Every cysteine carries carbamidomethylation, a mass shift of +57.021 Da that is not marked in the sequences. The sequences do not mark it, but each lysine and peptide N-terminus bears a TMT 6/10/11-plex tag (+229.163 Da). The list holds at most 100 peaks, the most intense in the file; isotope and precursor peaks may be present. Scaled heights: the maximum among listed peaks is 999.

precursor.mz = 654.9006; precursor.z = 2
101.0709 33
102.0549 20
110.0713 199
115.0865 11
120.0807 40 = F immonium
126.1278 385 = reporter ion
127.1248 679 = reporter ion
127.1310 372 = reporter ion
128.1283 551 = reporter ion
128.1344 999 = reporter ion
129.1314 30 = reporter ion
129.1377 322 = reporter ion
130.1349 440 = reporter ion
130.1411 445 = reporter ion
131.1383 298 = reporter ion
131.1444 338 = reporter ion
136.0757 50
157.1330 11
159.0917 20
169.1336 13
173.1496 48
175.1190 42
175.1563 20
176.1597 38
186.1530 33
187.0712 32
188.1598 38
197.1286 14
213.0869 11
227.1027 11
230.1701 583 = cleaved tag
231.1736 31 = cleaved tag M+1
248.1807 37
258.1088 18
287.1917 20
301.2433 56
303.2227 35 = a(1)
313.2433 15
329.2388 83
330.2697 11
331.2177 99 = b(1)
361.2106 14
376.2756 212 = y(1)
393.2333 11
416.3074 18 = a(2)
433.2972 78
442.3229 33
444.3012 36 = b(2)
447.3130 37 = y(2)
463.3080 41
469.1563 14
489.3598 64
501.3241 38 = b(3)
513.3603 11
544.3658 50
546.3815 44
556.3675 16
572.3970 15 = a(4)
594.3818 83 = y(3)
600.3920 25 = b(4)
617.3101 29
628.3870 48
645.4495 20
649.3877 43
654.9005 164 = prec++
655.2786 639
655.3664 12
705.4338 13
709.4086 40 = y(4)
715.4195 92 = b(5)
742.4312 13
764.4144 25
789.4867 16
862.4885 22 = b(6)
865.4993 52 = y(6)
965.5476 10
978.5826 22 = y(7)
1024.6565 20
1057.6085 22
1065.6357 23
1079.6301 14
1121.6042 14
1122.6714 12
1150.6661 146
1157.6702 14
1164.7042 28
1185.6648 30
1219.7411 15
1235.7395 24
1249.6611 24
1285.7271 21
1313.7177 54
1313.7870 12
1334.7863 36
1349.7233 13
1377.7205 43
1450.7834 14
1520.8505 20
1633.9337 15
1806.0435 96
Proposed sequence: TIGVDFAK (prob. 99%)
Mods: only the fixed ones; Formula: C55[13C]8H103N11[15N]2O16; Calculated monoisotopic mass: 1307.7855 Da; Precursor mass error: +0.9 ppm; Matched intensity: 70%; Bonds covered: 7 of 7; From protein: RNA-binding protein 5 (RBM5, P52756); Species: Homo sapiens

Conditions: The analysed material came from Homo sapiens. Experimental condition: material: esophageal biopsy; multiplexed: Barrett's esophagus, paired adjacent normal and non-Barrett's control biopsies. The proteins underwent trypsin digestion. Measured on Q Exactive HF-X. These are deconvoluted peaks, so an ion of higher charge, the precursor included, can appear at its 1+ m/z.